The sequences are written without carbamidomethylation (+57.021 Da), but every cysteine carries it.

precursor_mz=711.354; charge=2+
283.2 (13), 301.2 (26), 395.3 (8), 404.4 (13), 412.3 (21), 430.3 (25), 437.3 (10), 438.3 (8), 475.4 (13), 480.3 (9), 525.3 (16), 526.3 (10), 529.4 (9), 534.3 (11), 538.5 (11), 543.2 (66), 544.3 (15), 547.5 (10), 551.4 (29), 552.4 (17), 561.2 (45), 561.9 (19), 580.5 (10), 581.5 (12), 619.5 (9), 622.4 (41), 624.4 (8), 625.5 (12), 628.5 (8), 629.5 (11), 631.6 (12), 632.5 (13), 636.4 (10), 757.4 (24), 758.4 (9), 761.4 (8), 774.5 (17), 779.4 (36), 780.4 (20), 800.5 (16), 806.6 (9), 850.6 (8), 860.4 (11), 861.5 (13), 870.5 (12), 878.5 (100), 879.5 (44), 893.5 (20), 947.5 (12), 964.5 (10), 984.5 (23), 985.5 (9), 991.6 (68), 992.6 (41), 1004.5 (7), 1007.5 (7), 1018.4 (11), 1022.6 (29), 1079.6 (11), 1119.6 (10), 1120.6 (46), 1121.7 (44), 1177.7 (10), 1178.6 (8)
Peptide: DANVESLAFATGAR (0.99)
Modifications: none
Share of listed intensity explained: 21%
Cleavages seen: 8 of 13
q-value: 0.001
Source protein: Transport protein involved in the [Fe-S] cluster assembly (sufD, Q6MRA4)
Protein positions: 232-245
Species: Bdellovibrio bacteriovorus
Stretches of unproven order: D1-N3, L7-A8, G12-R14
What each peak is: 475.4 = y5, 622.4 = y6, 806.6 = y8, 893.5 = y9, 1022.6 = y10, 1121.7 = y11, 301.2 = b3, 529.4 = b5, 800.5 = b8, 947.5 = b9, 1018.4 = b10, 1119.6 = b11, 1004.5 = y10-H2O, 283.2 = b3-H2O

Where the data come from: Digest: trypsin. Peptides were fragmented with CID. Fragments were measured at unit resolution, so match them within 0.5 m/z.